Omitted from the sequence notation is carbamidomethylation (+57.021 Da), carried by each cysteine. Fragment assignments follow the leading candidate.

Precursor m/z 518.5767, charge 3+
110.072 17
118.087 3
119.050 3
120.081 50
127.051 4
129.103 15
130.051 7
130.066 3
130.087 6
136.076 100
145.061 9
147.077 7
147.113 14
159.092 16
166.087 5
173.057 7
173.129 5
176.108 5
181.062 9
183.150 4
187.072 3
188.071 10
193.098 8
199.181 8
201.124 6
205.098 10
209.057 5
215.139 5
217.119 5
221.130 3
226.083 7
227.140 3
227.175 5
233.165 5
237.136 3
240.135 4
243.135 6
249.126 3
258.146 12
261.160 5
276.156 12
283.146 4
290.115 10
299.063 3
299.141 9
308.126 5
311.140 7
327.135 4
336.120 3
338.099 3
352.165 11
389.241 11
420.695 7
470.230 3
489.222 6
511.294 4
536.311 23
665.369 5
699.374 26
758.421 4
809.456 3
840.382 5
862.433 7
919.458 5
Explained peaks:
* 205.098 = y1 +W
* 352.165 = y2 +F
* 489.222 = y3 +H
* 840.382 = y6 +HDV
* 420.695 = y6 2+
* 470.230 = y7 2+ +V
* 226.083 = b2-H2O
* 110.072 = immonium H
* 120.081 = immonium F
* 159.092 = immonium W
Match: ENEELVHDVHFW (confidence 80%)
Measured neutral mass: 1552.708 Da

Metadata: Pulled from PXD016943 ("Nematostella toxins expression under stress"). The biological material was derived from Nematostella vectensis. Enzyme used for proteolysis: trypsin. The spectra come from Q Exactive, and fragmentation was by HCD.